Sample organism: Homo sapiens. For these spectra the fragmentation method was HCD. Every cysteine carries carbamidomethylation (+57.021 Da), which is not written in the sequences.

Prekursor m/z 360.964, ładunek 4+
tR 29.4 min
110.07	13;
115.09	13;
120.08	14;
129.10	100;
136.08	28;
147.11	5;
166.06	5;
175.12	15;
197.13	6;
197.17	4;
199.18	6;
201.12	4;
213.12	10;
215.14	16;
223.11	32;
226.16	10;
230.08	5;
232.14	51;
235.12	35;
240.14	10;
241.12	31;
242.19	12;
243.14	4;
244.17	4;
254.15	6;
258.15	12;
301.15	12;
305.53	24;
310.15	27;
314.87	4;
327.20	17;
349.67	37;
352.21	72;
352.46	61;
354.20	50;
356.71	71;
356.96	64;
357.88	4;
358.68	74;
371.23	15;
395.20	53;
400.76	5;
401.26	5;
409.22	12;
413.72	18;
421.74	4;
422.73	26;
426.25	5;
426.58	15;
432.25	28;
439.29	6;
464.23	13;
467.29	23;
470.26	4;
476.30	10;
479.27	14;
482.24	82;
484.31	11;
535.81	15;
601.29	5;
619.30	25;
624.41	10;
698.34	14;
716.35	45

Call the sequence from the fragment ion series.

Precursor m/z 360.964, charge 4+, neutral mass 1439.827 Da.

y ladder (C-terminus first), start = water + proton (19.018):
y1 175.12: +156.10 = R
y2 232.14: +57.02 = G
y3 395.20: +163.06 = Y
y4 482.24: +87.04 = S
y5 619.30: +137.06 = H
y6 716.35: +97.05 = P
Final y -> MH+: 724.48 = residues not identified by this step

We read the b series from the N-terminus, starting from a proton (1.007):
b2 258.15: +257.14 = a gap that could be E + K, or R + T
b3 371.23: +113.08 = L/I
b4 484.31: +113.08 = L/I

The complement of y 716.35 lies 241.18 from b 484.31: a gap that could be K + L/I

From these steps alone: [257.14 Da]LL[241.18 Da]PHSYGR. Any L could be I.

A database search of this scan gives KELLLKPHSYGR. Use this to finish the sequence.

- KE: calculated 257.138, observed 257.14
- LK: calculated 241.179, observed 241.18
The peptide's calculated mass is 1439.825 Da.

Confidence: high
Fragment ions: {"110.07": "Imm-H", "136.08": "Imm-Y", "175.12": "y1", "215.14": "internal-EL-CO", "226.16": "internal-KP", "232.14": "y2", "235.12": "internal-PH", "240.14": "b2-H2O", "241.12": "b2-NH3", "242.19": "internal-LK", "243.14": "internal-EL", "258.15": "b2", "301.15": "y5-H2O 2+", "310.15": "y5 2+", "349.67": "y6-H2O 2+", "354.20": "b3-NH3", "356.71": "precursor-NH3 4+", "356.96": "precursor-NH3 4+ M+1", "358.68": "y6 2+", "371.23": "b3", "395.20": "y3", "413.72": "y7-H2O 2+", "422.73": "y7 2+", "464.23": "y4-H2O", "467.29": "b4-NH3", "476.30": "internal-LKPH", "479.27": "y8 2+", "482.24": "y4", "484.31": "b4", "535.81": "y9 2+", "601.29": "y5-H2O", "619.30": "y5", "698.34": "y6-H2O", "716.35": "y6"}